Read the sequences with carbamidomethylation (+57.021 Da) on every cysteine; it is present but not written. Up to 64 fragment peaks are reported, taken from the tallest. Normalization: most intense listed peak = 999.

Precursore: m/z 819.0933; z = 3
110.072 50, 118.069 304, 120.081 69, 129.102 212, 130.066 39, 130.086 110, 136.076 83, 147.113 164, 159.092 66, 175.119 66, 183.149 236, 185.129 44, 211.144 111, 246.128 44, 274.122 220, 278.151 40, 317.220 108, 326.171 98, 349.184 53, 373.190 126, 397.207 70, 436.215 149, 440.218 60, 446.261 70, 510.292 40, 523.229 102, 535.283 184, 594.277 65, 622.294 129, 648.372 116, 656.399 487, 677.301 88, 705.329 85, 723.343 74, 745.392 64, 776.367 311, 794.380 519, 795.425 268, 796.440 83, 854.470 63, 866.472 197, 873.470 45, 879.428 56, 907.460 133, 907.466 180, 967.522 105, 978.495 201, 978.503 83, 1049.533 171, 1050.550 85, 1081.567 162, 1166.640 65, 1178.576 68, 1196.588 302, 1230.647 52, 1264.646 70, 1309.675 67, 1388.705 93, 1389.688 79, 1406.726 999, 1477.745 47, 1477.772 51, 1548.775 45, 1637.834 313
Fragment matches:
- H immonium, 110.072
- F immonium, 120.081
- y1, 175.119
- int PI-CO, 183.149
- int AI, 185.129
- int PI, 211.144
- int PID, 326.171
- y3, 349.184
- int APID, 397.207
- y4, 436.215
- b5, 523.229
- y5, 535.283
- b6, 622.294
- y6, 648.372
- b7-H2O, 705.329
- b7, 723.343
- b8-H2O, 776.367
- b8, 794.380
- y7, 795.425
- y8, 866.472
- b9, 907.460
- y9, 967.522
- b10, 978.503
- b11, 1049.533
- y10, 1081.567
- y11-H2O, 1178.576
- y11, 1196.588
- y12, 1309.675
- y13-H2O, 1388.705
- y13-NH3, 1389.688
- y13, 1406.726
- y14, 1477.772
Proposed peptide: GHNDVVTAIAAPIDNTAFIVSSSR [secure, 99%]
Molecular formula: C106H171N31O36
Precursor error: +3.2 ppm
Share of listed intensity explained: 59%
Bond coverage: 18 of 23
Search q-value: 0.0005
Protein: Uncharacterized protein (LOC100836449, I1HGQ8)
Residues: 14-37
Taxon: Brachypodium distachyon
Measured neutral mass: 2454.258 Da
Order not fixed by the main ion series: G1-V5

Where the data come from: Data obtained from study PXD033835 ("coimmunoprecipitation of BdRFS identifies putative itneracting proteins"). Organism of origin: Brachypodium distachyon. The sample was digested using trypsin. Recorded on Q Exactive HF. Fragment peaks have been charge-reduced to 1+ wherever their charge could be determined.